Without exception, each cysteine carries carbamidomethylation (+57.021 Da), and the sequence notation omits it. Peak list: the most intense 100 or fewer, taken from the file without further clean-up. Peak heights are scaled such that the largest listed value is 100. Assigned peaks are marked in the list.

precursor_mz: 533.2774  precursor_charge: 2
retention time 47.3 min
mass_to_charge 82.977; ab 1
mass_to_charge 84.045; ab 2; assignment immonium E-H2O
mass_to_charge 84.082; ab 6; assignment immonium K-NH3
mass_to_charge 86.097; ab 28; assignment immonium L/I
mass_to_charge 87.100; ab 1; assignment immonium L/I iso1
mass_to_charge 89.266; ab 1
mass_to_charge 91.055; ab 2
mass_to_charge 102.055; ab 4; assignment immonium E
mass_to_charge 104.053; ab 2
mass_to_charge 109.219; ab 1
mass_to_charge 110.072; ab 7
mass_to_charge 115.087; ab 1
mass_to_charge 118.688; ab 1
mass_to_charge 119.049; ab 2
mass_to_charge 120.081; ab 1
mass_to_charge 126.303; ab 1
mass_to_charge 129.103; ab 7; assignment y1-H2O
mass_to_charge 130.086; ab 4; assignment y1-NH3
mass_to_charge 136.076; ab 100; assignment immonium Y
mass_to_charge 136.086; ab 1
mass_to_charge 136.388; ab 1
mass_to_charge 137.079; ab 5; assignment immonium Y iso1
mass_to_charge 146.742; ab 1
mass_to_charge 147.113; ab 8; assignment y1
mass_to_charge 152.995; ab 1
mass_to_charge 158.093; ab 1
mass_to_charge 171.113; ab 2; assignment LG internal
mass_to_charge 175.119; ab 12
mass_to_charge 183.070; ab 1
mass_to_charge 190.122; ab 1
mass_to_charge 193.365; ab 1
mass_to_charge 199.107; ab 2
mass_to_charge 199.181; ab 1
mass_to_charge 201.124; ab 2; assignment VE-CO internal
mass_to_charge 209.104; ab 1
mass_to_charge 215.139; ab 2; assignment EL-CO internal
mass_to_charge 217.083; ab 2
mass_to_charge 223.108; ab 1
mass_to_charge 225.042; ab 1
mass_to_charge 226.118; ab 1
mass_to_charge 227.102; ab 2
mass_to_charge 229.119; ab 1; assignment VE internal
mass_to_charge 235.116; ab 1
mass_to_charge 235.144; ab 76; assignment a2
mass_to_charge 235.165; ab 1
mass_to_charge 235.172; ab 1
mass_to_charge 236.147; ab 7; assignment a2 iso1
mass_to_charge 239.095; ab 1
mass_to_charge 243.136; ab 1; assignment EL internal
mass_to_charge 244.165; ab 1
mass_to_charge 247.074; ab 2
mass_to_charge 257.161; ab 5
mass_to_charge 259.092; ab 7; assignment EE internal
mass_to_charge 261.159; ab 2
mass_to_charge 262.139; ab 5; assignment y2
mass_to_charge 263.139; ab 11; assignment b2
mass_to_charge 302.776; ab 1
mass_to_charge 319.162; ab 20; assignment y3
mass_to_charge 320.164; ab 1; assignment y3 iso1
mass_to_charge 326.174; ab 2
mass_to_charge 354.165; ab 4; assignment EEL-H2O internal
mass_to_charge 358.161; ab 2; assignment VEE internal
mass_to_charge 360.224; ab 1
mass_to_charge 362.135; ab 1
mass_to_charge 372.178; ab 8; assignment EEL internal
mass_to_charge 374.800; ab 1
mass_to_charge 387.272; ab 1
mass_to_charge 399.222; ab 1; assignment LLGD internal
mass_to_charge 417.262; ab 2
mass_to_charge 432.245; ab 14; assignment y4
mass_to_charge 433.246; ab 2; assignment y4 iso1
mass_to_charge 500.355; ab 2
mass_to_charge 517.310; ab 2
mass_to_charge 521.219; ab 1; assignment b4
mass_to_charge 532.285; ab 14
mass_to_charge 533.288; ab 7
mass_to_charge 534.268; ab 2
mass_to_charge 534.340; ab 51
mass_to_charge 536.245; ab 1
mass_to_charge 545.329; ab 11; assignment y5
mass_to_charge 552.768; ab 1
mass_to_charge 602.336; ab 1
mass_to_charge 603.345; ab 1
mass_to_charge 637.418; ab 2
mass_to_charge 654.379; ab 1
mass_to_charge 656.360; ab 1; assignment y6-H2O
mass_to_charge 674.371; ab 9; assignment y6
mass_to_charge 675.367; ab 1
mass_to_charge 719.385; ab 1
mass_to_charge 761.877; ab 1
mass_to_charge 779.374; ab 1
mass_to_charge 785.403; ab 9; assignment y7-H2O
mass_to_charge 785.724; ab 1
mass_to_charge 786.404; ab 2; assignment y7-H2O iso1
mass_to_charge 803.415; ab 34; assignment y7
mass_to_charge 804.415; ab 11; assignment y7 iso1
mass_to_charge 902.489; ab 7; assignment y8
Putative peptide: YVEELLGDK
Certainty: 99%
Mods: none; Calculated monoisotopic mass: 1064.5390 Da; Precursor error: +1.2 ppm; Bonds covered: 8 of 8; Protein: Leucine-rich PPR motif-containing protein, mitochondrial (bsf, Q9VJ86); Taxon: Drosophila melanogaster; Order taken from the database: none

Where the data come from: Species sampled: Drosophila melanogaster. Experimental condition: material: flight muscle. Proteolysis: trypsin. Measured on Q Exactive HF (HCD).